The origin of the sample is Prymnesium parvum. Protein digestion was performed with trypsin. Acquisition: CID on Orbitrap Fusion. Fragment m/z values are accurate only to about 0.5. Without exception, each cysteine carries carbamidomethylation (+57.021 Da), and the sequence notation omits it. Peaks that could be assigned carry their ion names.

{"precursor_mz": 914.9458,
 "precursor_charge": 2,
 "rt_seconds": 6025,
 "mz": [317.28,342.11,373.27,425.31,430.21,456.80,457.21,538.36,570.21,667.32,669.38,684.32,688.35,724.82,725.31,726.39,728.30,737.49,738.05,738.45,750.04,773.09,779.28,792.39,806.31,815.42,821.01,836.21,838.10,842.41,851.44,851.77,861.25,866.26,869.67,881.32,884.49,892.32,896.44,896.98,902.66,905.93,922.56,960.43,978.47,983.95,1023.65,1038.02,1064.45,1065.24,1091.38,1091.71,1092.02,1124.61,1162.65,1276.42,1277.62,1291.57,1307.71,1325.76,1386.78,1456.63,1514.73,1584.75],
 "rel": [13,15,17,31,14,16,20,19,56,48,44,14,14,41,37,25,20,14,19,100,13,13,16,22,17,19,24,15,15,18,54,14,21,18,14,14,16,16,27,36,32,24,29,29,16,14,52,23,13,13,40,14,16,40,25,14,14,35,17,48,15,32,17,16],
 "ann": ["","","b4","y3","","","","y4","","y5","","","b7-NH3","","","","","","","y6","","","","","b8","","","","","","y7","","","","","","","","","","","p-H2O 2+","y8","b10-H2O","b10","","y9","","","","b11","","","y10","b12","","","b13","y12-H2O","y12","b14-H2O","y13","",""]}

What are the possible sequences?
AVAMMSNTTAIAELYSR 99%

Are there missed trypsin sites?
None.

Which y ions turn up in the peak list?
y3, y4, y5, y6, y7, y8, y9, y10, y12 and y13.